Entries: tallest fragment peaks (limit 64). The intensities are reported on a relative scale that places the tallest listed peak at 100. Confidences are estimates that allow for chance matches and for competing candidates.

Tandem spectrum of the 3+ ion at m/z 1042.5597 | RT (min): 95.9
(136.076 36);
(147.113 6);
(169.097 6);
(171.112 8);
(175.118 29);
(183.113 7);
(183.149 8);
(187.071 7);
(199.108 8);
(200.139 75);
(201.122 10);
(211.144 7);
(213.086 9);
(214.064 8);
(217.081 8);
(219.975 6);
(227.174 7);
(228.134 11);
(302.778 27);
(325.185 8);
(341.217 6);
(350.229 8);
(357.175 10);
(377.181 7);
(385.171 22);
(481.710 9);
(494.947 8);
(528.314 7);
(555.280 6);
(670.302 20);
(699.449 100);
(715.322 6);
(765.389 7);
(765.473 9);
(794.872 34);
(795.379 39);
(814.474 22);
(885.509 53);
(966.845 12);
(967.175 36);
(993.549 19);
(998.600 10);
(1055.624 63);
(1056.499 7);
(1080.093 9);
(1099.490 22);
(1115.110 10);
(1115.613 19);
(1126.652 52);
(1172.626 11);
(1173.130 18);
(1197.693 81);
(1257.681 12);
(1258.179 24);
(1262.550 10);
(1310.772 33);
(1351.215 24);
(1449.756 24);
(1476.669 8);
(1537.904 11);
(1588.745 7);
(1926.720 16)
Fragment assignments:
ion	m/z
y1 +R	175.118
y6	699.449
y6 2+	350.229
y7 +D	814.474
y8 +A	885.509
y9 +I	998.600
y10 +G	1055.624
y10 2+	528.314
y11 +A	1126.652
y12 +A	1197.693
y13 +L	1310.772
y15 +NL	1537.904
y19 2+	993.549
y22 2+ +AAT	1115.110
y23 2+ +N(+0.98)	1172.626
y25 2+ +GL	1257.681
y29 2+	1449.756
y29 3+	966.845
b2 +NL	228.134
b3 +P	325.185
b16	1588.745
a2	200.139
GL internal	171.112
VT-H2O internal	183.113
LP-CO internal	183.149
GE internal	187.071
PT internal	199.108
VT internal	201.122
LP internal	211.144
DP internal	213.086
LL internal	227.174
NLL internal	341.217
GEGL internal	357.175
YVN internal	377.181
PTGE internal	385.171
PTGEGL internal	555.280
Y immonium	136.076
y29 3+ iso1	967.175
y22 2+ iso1	1115.613
y23 2+ iso1	1173.130
y25 2+ iso1	1258.179
First choice: NLPTGEGLN(+0.98)AATGEYVNLLAAGIADPVKVTR
Probability: 80%
Neutral mass: 3124.657 Da

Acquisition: Protein cleavage by trypsin. The instrument was Q Exactive.